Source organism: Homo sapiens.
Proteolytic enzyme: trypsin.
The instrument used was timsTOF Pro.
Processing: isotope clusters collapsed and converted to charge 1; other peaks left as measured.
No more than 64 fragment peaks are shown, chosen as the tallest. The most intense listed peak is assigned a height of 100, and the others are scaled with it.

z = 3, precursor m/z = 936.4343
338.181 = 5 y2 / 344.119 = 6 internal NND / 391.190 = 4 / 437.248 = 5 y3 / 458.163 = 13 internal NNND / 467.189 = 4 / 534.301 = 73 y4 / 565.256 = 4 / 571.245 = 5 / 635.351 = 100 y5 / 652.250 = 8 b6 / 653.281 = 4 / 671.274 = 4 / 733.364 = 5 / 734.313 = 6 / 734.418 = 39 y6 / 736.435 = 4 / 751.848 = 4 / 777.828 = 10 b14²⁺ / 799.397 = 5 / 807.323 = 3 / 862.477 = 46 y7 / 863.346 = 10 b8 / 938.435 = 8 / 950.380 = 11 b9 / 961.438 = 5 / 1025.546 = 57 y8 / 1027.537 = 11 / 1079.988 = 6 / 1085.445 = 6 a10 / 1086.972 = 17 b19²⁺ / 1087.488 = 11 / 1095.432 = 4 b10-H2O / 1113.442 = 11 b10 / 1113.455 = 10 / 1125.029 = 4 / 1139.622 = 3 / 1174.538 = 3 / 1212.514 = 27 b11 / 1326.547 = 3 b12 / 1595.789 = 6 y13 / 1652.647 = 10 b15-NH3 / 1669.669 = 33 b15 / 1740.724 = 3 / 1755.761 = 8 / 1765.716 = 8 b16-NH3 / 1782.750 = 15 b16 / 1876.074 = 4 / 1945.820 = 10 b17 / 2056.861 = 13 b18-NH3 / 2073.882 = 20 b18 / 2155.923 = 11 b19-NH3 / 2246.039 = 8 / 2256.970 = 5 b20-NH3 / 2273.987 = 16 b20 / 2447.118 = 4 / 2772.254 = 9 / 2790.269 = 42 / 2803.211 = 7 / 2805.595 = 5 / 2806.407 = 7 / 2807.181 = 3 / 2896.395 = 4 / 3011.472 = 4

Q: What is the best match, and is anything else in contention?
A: [Gln->pyro-Glu]-QATAHC[Carbamidomethyl]PNSYVNNNDIYQVTPVYR
Confidence in the match: 99%
Not ruled out: none in contention

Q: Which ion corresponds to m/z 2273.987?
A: m/z 2273.987 is labelled b20, which refers to the first 20 residues (QATAHCPNSYVNNNDIYQVT), charge 1+.

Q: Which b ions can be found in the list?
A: b6, b8, b9, b10, b11, b12, b14, b15, b16, b17, b18, b19 and b20.

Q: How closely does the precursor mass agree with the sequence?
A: Taking 936.4329 as the calculated m/z, the error equals +1.5 ppm.